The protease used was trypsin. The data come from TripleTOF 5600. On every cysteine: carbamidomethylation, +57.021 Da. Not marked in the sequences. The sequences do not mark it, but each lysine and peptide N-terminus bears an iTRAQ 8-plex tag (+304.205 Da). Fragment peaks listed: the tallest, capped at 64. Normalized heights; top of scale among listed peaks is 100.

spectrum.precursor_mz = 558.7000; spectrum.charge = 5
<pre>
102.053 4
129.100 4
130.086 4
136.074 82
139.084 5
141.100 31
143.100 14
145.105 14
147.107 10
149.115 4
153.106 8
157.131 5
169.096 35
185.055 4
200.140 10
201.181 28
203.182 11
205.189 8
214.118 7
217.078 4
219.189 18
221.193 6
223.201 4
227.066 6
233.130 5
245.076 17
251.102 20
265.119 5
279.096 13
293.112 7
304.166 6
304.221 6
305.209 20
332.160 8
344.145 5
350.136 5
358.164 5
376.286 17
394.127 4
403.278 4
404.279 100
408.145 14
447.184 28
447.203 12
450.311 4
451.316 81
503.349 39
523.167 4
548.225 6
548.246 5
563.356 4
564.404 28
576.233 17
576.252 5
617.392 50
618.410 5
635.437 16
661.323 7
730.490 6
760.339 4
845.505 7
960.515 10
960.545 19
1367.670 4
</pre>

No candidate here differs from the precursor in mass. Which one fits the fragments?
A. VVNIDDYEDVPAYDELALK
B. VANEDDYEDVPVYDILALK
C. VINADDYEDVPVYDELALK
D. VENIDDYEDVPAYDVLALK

A fits best. Series b and y, matched ions: 10 for A, 4 for B, 4 for C and 5 for D.

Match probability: 0.99
What each peak is: {"404.279": "b_1+", "136.074": "Imm-Y", "451.316": "y_1+", "617.392": "b_3+", "503.349": "b_2+", "169.096": "int(PA)", "447.184": "int(PAYD)", "564.404": "y_2+", "251.102": "int(DY-CO)", "960.545": "b_6+", "576.233": "int(PAYDE)", "376.286": "a_1+", "245.076": "int(ED)", "635.437": "y_3+", "279.096": "int(DY)", "332.160": "int(PAY)", "214.118": "int(VN)", "845.505": "b_5+", "293.112": "int(YE)", "227.066": "int(ED-H2O)", "730.490": "b_4+", "344.145": "int(IDD)", "350.136": "int(AYD)", "618.410": "y_3-NH3+", "265.119": "int(YE-CO)", "358.164": "int(DEL)", "394.127": "int(DDY)", "1367.670": "b_9+", "523.167": "int(DDYE)"}